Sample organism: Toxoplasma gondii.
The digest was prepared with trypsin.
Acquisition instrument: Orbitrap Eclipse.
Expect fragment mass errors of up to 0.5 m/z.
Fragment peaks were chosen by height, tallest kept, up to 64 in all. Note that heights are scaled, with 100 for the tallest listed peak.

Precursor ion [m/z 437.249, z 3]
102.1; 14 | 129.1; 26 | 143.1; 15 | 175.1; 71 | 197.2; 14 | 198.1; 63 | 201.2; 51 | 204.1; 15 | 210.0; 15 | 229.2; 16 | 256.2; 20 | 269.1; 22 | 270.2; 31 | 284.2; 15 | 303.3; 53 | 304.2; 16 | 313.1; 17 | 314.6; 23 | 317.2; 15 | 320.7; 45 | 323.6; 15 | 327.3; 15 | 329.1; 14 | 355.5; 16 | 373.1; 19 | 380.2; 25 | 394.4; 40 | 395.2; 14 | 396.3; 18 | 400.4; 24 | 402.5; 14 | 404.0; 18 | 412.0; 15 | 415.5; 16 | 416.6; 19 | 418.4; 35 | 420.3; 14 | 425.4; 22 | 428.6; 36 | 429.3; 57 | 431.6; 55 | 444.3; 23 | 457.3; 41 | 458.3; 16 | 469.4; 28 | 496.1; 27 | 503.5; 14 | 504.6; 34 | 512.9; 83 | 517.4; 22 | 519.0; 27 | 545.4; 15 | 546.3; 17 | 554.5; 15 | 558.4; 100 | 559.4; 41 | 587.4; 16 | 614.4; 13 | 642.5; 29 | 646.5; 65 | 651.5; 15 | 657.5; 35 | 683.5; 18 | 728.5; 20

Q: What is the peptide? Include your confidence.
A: ERPREPTAVVR, 99%

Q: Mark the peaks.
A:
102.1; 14 a(1) | 129.1; 26 ? | 143.1; 15 ? | 175.1; 71 y(1) | 197.2; 14 ? | 198.1; 63 ? | 201.2; 51 ? | 204.1; 15 ? | 210.0; 15 ? | 229.2; 16 ? | 256.2; 20 y(2)-H2O or b(6)+++ | 269.1; 22 b(2)-NH3 | 270.2; 31 b(4)++ | 284.2; 15 ? | 303.3; 53 ? | 304.2; 16 ? | 313.1; 17 ? | 314.6; 23 ? | 317.2; 15 ? | 320.7; 45 ? | 323.6; 15 ? | 327.3; 15 ? | 329.1; 14 ? | 355.5; 16 ? | 373.1; 19 y(3) | 380.2; 25 ? | 394.4; 40 y(10)+++ | 395.2; 14 ? | 396.3; 18 ? | 400.4; 24 ? | 402.5; 14 ? | 404.0; 18 ? | 412.0; 15 ? | 415.5; 16 ? | 416.6; 19 ? | 418.4; 35 ? | 420.3; 14 ? | 425.4; 22 ? | 428.6; 36 ? | 429.3; 57 ? | 431.6; 55 ? | 444.3; 23 y(4) | 457.3; 41 ? | 458.3; 16 ? | 469.4; 28 b(8)++ | 496.1; 27 ? | 503.5; 14 ? | 504.6; 34 ? | 512.9; 83 y(9)++ | 517.4; 22 ? | 519.0; 27 b(9)++ | 545.4; 15 y(5) | 546.3; 17 ? | 554.5; 15 ? | 558.4; 100 ? | 559.4; 41 ? | 587.4; 16 ? | 614.4; 13 ? | 642.5; 29 y(6) | 646.5; 65 ? | 651.5; 15 ? | 657.5; 35 ? | 683.5; 18 ? | 728.5; 20 ?

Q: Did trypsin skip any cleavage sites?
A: Total missed: 1 (after R4).

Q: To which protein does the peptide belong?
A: RNA recognition motif-containing protein (TGME49_291330, A0A125YM76), residues 111 to 121.

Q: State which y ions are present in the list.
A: y1, y3, y4, y5, y6, y9 and y10.

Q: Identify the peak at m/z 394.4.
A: Peak at m/z 394.4, assigned y(10)+++: the last 10 residues (RPREPTAVVR), charge 3+.